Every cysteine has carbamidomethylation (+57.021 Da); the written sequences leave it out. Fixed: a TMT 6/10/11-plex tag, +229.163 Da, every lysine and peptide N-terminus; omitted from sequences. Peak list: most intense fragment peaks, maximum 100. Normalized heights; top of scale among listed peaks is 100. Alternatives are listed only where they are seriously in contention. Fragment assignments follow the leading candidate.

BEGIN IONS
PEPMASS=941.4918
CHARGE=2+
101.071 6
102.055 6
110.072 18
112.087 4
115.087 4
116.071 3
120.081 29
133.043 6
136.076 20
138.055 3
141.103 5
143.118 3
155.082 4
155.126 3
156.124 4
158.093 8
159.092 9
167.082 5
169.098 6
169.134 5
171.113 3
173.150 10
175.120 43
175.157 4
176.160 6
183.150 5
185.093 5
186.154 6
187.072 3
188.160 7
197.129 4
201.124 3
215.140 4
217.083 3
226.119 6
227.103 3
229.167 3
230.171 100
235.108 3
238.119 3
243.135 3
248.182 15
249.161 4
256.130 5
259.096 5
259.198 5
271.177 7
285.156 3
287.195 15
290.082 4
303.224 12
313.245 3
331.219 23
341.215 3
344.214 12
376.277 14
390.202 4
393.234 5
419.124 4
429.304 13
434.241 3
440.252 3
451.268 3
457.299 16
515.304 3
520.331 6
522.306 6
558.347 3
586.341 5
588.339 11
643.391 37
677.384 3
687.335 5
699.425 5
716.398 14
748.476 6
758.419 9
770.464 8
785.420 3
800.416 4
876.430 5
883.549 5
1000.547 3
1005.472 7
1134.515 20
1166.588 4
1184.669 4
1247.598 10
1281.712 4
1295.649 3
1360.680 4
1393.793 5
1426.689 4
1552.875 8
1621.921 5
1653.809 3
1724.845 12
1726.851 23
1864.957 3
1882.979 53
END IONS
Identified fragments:
175.12 → y(1) +R
451.27 → y(3) +YL
522.31 → y(4) +A
748.48 → y(6) +LI
1166.59 → y(9) +CEE
287.20 → b(1) +G
344.21 → b(2) +G
457.30 → b(3) +L
588.34 → b(4) +M
716.40 → b(5) +Q
876.43 → b(6) +C
1005.47 → b(7) +E
1134.52 → b(8) +E
1247.60 → b(9) +L
1360.68 → b(10) +I
158.09 → y(1)-17
271.18 → y(2)-17
434.24 → y(3)-17
259.20 → a(1)
429.30 → a(3)
419.12 → internal-CEE
101.07 → imm. Q
102.06 → imm. E
112.09 → imm. R-17
133.04 → imm. C(cam)
136.08 → imm. Y
230.17 → cleaved tag
Best candidate: GGLMQCEELIAYLR (firm, 99%)
Mods: only the fixed ones | Error: -0.0 ppm | Backbone bonds with an ion: 12 of 13 | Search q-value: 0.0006 | Protein: Integrin alpha-V (ITGAV, P06756) | Protein positions: 560-573 | Organism: Homo sapiens | Neutral mass: 1880.969 Da

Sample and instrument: Organism: Homo sapiens. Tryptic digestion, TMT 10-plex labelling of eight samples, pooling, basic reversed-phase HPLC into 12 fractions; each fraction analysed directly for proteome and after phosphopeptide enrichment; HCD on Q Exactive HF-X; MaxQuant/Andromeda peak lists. Sample conditions: strain: iPSC line with NKX2-1 GFP and SFTPC tdTomato reporters; material: iPSC-derived alveolar epithelial type 2 cells; genotype: doxycycline-inducible KRAS G12D in AAVS1; extract: whole proteome; tmt mix: doxycycline vs vehicle. The enzyme used for digestion was trypsin. The instrument used was Q Exactive HF-X. Fragments with a clear isotope pattern were recalculated as singly charged ions.